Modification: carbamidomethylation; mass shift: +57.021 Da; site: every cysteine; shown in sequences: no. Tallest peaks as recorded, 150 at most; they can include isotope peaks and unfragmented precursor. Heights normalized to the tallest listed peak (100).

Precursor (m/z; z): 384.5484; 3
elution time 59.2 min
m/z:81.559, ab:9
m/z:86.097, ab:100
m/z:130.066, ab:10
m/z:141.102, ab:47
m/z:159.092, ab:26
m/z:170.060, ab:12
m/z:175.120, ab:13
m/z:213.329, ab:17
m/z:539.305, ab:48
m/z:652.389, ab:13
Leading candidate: LWEALGAHVR
Assignment confidence: fairly confident
Modified residues: none; Formula: C53H82N16O13; Theoretical neutral mass: 1150.6247 Da; Bonds covered: 3 of 9; Protein match: 1,4-alpha-glucan branching protein GlgB (glgB, A0ACD4B1G8); Residues: 125-134; Measured neutral mass: 1150.623 Da
Fragment annotation: 175.120 [y1], 539.305 [y5], 652.389 [y6], 86.097 [Imm-L/I], 159.092 [Imm-W]

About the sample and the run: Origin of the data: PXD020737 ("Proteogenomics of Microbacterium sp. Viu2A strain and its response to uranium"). The origin of the sample is Microbacterium sp. The sample: strain: Viu2A. Proteins were cut into peptides with trypsin. Source instrument: Q Exactive HF.